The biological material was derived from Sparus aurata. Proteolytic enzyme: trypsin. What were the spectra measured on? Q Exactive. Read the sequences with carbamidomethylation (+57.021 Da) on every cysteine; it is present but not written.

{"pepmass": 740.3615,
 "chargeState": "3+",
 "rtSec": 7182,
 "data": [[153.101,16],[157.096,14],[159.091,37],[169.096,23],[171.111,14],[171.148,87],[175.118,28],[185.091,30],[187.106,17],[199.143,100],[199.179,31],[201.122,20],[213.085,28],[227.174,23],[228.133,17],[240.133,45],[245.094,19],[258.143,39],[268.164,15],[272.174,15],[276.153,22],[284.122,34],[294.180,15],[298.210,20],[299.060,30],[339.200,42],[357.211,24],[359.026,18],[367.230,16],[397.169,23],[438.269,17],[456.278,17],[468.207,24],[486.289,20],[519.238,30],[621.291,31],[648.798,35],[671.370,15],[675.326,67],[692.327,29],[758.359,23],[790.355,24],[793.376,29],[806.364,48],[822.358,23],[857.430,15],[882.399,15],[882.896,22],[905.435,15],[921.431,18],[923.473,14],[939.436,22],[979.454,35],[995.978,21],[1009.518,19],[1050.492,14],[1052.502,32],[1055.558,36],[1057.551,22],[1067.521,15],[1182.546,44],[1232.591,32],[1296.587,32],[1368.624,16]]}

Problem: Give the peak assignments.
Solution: b2 at 199.14, a2 at 171.15, y6 at 675.33, y7 at 806.36, y2-H2O at 258.14, y11 2+ at 648.80, int PDA at 284.12, y11 at 1296.59, y11-CH4SO at 1232.59, y9 at 1052.50, y4 at 519.24, int PSPDA at 468.21, y14 2+ at 790.36, int VVSA at 357.21, int PSPD at 397.17, y14-CH4SO 2+ at 758.36, y16 2+ isotope at 882.90, y2 at 276.15, b3 at 298.21, b5 at 456.28, b5-H2O at 438.27, b4-H2O at 367.23, y8 at 905.44, y16 2+ at 882.40, b10 at 923.47

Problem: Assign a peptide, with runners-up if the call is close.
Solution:
1. VVVSAPSPDAPM[Oxidation]FVMGVNEEK (firm)